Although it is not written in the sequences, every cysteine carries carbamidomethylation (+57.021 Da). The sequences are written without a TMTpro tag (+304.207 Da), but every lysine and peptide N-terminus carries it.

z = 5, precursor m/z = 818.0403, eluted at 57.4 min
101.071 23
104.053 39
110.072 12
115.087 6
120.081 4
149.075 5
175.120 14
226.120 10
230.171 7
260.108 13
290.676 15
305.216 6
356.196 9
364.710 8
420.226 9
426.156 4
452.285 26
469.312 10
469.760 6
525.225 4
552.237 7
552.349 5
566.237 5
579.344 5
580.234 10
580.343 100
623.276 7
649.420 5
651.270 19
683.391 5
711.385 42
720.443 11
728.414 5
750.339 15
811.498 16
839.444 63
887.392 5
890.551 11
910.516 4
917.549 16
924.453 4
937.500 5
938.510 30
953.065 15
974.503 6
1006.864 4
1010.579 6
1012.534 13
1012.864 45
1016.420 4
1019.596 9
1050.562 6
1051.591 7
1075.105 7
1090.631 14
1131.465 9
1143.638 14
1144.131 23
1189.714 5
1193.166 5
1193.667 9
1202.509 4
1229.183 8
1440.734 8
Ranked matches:
- FQMQVLPQCGHAVHEDAPDKVAEAVATFLIR, confident, 99%
Elemental formula: C170[13C]14H291N45[15N]4O51S2; Calculated mass: 4085.1476 Da; Mass error: +4.3 ppm; Bond coverage: 19 of 30; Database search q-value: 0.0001; Precursor neutral mass: 4085.165 Da; Order taken from the database: P7-Q8, C9-A12, P18-D19, K20-V21, A24-V25, A26-I30
Assignments:
101.07 → Q immonium
104.05 → M immonium
110.07 → H immonium
120.08 → F immonium
175.12 → y1
226.12 → PQ internal
260.11 → QM internal
305.22 → tag ion
426.16 → CGHA internal
452.29 → b1
552.35 → a2
580.23 → PQCGH internal
580.34 → b2
651.27 → PQCGHA internal
683.39 → a3
711.39 → b3
720.44 → y6
811.50 → y12++
839.44 → b4
890.55 → y8
910.52 → a5
917.55 → y14++
937.50 → y23+++
938.51 → b5
953.07 → y15++
1010.58 → y16++
1012.53 → y25+++
1012.86 → y25+++ 13C
1019.60 → y9
1051.59 → b6
1075.11 → y17++
1090.63 → y10
1143.64 → y18++
1144.13 → y18++ 13C
1193.17 → y19++
1193.67 → y19++ 13C
1440.73 → b20-NH3++

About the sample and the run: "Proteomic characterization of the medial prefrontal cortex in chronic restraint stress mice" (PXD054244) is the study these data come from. The sample was sourced from Mus musculus. The sample: material: medial prefrontal cortex. The enzyme used for digestion was trypsin. Data were collected on Orbitrap Fusion Lumos.